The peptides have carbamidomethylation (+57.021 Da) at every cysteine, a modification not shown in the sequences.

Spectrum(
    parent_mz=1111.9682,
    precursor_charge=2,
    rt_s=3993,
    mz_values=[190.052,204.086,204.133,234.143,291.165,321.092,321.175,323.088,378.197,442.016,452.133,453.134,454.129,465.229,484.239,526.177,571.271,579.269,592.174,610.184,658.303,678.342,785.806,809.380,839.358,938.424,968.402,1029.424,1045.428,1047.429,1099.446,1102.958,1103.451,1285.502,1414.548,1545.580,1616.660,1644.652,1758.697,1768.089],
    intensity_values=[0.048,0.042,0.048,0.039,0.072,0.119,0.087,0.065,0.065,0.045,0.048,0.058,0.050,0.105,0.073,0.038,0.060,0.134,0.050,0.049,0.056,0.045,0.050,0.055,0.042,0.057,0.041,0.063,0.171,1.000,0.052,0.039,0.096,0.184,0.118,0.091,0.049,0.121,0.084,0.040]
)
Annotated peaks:
* 1047.429 = y19-H2O²⁺
* 1285.502 = b11
* 579.269 = y6
* 1644.652 = b14
* 1414.548 = b12
* 465.229 = y5
* 1103.451 = precursor-NH3²⁺
* 1545.580 = b13
* 1758.697 = b15
* 291.165 = y3
* 378.197 = y4
* 938.424 = y9
* 809.380 = y8
* 1099.446 = b9
* 1616.660 = a14
* 204.133 = y2
* 678.342 = y7
* 839.358 = b7
* 968.402 = b8
* 1102.958 = precursor-H2O²⁺
Putative IDs:
1. (-17.03)-QAQQERDEMADEMVNSSSGK	99%
Chemical formula: C86H139N27O38S2 | Calculated mass: 2221.9216 Da | Error: +0.1 ppm | Cleavages seen: 11 of 19 | From protein: Myosin-10-like (myh14, A0A671X9Y8) | Observed mass: 2221.922 Da | Order taken from the database: Q1-D7, A10-D11, G19-K20

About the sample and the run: The sample under study is from Sparus aurata. Conditions of this sample: material: skin mucus; treatment: hypoxia. The protease here was trypsin. Spectra from Q Exactive.